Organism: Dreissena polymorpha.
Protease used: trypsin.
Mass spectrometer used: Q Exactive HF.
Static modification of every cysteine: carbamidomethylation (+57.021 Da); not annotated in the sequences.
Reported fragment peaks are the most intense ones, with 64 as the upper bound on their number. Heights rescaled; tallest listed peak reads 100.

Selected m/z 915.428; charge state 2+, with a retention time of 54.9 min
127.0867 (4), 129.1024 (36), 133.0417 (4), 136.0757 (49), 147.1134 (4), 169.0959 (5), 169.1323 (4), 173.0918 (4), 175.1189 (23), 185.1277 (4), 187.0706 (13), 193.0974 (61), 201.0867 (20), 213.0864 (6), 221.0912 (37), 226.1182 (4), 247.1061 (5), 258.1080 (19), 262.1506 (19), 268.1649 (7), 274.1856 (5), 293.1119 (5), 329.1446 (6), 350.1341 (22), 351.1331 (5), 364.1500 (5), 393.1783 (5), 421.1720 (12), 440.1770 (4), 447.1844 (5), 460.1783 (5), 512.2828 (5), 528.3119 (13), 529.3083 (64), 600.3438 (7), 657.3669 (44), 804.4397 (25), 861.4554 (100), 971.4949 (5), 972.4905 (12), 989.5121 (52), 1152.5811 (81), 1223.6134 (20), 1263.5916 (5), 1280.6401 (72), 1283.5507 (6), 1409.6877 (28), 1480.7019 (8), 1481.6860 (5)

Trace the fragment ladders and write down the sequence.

The 2+ precursor ion, m/z 915.428, has neutral mass 1828.841 Da.

y series | from C-terminus | start H2O + H+ (19.018):
y1 175.1189: +156.1011 = R
y2 262.1506: +87.0317 = S
y(n) 529.3083: +267.1577 = a stretch that the mass alone does not identify
y(n) 600.3438: +71.0355 = A
y(n) 657.3669: +57.0231 = G
y(n) 804.4397: +147.0728 = F
y(n) 861.4554: +57.0157 = G
y(n) 989.5121: +128.0567 = Q
y(n) 1152.5811: +163.0690 = Y
y(n) 1223.6134: +71.0323 = A
y(n) 1280.6401: +57.0267 = G
y(n) 1409.6877: +129.0476 = E
Step from the last y ion to MH+: 420.16 = a stretch that the mass alone does not identify

b series (read from the N-terminus; start 1.007, a proton):
b2 221.0912: +220.0839 = maybe G + Y; order not shown
b3 350.1341: +129.0429 = E
b4 421.1720: +71.0379 = A

Combined: (220.0839 Da)EAEGAYQGFGA(267.1577 Da)SR. These steps give only the mass of each gap.

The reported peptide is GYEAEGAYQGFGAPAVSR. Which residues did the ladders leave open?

220.0839: GY, 220.085 by calculation
267.1577: PAV, 267.158 by calculation
Calculated mass 1828.838 Da; observed 1828.841 Da.

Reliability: 99%
Fragment assignments: imm. Y = 136.0757 | internal AP = 169.0959 | internal EA-CO = 173.0918 | y1 = 175.1189 | internal EG = 187.0706 | a2 = 193.0974 | internal EA = 201.0867 | b2 = 221.0912 | internal GAP = 226.1182 | internal AEG = 258.1080 | y2 = 262.1506 | internal PAV = 268.1649 | internal YE = 293.1119 | internal AEGA = 329.1446 | b3 = 350.1341 | internal YEA = 364.1500 | a4 = 393.1783 | b4 = 421.1720 | y5-NH3 = 512.2828 | y5 = 529.3083 | y6 = 600.3438 | y7 = 657.3669 | y8 = 804.4397 | y9 = 861.4554 | y10-H2O = 971.4949 | y10-NH3 = 972.4905 | y10 = 989.5121 | y11 = 1152.5811 | y12 = 1223.6134 | y13-NH3 = 1263.5916 | y13 = 1280.6401 | y14 = 1409.6877 | y15 = 1480.7019